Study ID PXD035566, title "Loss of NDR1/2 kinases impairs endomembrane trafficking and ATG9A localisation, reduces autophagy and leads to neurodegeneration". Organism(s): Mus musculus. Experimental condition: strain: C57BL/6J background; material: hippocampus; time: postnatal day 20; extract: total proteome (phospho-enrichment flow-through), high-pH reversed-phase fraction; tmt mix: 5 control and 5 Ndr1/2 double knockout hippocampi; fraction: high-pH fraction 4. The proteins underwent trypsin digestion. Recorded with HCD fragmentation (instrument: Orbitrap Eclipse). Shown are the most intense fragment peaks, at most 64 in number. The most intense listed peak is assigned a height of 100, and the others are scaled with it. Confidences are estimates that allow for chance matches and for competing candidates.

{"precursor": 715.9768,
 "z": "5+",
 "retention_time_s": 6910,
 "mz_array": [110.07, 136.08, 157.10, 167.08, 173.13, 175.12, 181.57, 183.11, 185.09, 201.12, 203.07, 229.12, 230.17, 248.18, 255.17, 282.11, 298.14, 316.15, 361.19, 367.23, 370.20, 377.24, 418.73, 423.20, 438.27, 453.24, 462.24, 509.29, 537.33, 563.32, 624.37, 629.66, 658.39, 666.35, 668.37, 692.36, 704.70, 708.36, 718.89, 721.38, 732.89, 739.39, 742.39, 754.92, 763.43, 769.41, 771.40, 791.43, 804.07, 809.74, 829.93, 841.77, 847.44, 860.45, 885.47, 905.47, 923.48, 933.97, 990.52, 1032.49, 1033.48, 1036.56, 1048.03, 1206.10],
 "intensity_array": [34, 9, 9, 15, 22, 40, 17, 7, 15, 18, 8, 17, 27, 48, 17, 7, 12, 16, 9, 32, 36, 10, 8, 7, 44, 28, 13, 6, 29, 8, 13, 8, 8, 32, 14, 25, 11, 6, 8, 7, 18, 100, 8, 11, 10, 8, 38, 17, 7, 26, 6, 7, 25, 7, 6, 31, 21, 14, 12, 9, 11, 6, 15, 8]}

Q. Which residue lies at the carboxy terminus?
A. Arginine, i.e. R.

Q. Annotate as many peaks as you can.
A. 175.12: y_1 +R; 763.43: y_12++; 509.29: y_12+++; 885.47: y_14++ +ED; 666.35: y_16+++ +LN; 704.70: y_17+++ +D; 742.39: y_18+++ +L; 771.40: y_19+++ +S; 809.74: y_20+++ +D; 847.44: y_21+++ +L; 367.23: b_1 +[TMT6plex]-H; 438.27: b_2 +A; 537.33: b_3 +V; 624.37: b_4 +S; 739.39: b_5 +D; 370.20: b_5++; 418.73: b_6++ +P; 923.48: b_7 +S; 462.24: b_7++; 1036.56: b_8 +I; 732.89: b_12++; 769.41: y_6-NH3; 754.92: y_12-NH3++; 933.97: y_15-NH3++; 990.52: y_16-NH3++; 1048.03: y_17-NH3++; 721.38: b_5-H2O; 361.19: b_5-H2O++; 905.47: b_7-H2O; 453.24: b_7-H2O++; 157.10: int(PS-CO); 167.08: int(PS-H2O); 173.13: int(SI-CO); 183.11: int(SI-H2O); 185.09: int(PS); 201.12: int(SI); 203.07: int(SD); 229.12: int(LD); 298.14: int(LDS-H2O); 316.15: int(LDS); 110.07: Imm-H; 230.17: cleaved tag

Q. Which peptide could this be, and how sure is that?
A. [TMT6plex]-HAVSDPSILDSLDLNEDEREVLINNINRR
Estimated confidence: 99%

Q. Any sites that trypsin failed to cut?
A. The missed-cleavage count is 2, with no cut after R19 and R28.

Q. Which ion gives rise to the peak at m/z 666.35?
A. Peak at m/z 666.35, assigned y_16+++: the last 16 residues (LNEDEREVLINNINRR), charge 3+.